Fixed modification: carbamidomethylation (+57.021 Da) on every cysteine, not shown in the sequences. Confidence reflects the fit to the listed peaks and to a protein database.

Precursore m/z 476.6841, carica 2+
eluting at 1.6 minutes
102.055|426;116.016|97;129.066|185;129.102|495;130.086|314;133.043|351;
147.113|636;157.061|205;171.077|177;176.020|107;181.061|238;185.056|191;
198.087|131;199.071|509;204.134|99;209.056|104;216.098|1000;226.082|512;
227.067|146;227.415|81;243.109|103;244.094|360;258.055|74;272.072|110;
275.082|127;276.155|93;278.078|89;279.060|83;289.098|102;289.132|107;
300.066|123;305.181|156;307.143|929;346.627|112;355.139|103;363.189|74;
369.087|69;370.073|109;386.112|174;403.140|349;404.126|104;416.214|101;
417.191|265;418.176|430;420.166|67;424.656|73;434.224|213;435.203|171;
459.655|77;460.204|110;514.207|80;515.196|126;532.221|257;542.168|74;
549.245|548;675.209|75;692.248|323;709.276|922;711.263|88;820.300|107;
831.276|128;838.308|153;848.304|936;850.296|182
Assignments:
| m/z | ion |
|---|---|
| 147.113 | y1 +K |
| 307.143 | y2 +C |
| 435.203 | y3 +Q |
| 549.245 | y4 +N |
| 709.276 | y5 +C |
| 355.139 | y5^2+ |
| 838.308 | y6 +E |
| 244.094 | b2 +NE |
| 404.126 | b3 +C |
| 129.102 | y1-H2O |
| 130.086 | y1-NH3 |
| 289.132 | y2-H2O |
| 417.191 | y3-H2O |
| 418.176 | y3-NH3 |
| 532.221 | y4-NH3 |
| 692.248 | y5-NH3 |
| 346.627 | y5-NH3^2+ |
| 820.300 | y6-H2O |
| 226.082 | b2-H2O |
| 227.067 | b2-NH3 |
| 386.112 | b3-H2O |
| 216.098 | a2 |
| 243.109 | internal NQ |
| 275.082 | internal CN |
| 289.098 | internal QC |
| 403.140 | internal CNQ |
| 102.055 | imm(E) |
| 133.043 | imm(C(cam)) |
Suggested sequence: NECNQCK [confident, 99%]

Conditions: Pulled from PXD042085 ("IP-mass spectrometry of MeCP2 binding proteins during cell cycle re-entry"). The sample was sourced from Mus musculus. Experimental condition: strain: NIH3T3; material: cells; time: 9 hours. The enzyme used for digestion was trypsin. The mass spectrometer was Q Exactive.